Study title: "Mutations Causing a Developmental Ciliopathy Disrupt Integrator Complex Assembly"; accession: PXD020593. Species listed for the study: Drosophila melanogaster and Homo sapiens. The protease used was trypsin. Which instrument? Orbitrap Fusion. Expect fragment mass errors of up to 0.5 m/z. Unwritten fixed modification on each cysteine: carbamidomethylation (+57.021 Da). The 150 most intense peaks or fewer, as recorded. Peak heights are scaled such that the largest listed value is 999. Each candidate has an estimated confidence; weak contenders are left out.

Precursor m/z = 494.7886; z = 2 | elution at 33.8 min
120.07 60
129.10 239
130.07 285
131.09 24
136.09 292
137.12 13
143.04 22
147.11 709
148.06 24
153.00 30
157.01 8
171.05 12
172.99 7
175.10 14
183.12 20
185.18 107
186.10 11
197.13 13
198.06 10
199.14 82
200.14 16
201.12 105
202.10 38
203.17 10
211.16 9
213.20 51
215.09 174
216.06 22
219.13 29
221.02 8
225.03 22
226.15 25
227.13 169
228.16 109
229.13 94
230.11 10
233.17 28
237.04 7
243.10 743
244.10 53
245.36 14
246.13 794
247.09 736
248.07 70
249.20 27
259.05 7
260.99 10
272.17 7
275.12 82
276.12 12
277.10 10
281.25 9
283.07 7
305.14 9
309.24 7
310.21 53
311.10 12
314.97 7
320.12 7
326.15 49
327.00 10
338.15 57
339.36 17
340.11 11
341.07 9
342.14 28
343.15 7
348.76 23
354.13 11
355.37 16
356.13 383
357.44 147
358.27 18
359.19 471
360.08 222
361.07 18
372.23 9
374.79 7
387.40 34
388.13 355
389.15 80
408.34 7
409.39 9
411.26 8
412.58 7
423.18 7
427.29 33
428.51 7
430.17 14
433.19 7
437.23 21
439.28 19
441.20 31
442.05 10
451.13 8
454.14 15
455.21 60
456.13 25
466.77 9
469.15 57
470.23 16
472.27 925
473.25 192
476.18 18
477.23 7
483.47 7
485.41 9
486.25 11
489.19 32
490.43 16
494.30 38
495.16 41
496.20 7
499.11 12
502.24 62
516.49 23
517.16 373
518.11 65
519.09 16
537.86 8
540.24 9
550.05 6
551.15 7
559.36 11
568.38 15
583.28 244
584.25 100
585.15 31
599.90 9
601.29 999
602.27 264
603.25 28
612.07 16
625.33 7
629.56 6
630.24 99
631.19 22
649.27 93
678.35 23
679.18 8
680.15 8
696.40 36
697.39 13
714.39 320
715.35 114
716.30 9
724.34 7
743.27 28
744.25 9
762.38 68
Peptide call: (pyro)-QYLELIVK
Probability: 99%
Formula: C48H77N9O13 | Monoisotopic mass: 987.5641 Da | Matched intensity: 58% | From protein: Histone deacetylase (HDAC3, Q9VNC2) | Protein positions: 358-365 | Measured neutral mass: 987.563 Da | Order taken from the database: Q1-Y2
Peak annotations: 147.11 y1 | 246.13 y2 | 359.19 y3 | 472.27 y4 | 601.29 y5 | 714.39 y6 | 275.12 b2 | 388.13 b3 | 517.16 b4 | 630.24 b5 | 743.27 b6 | 129.10 y1-H2O | 130.07 y1-NH3 | 342.14 y3-NH3 | 583.28 y5-H2O | 696.40 y6-H2O | 489.19 a4 | 136.09 imm Y | 389.15 b3 13C | 473.25 y4 13C | 518.11 b4 13C | 584.25 y5-H2O 13C | 602.27 y5 13C | 631.19 b5 13C | 697.39 y6-H2O 13C | 715.35 y6 13C | 744.25 b6 13C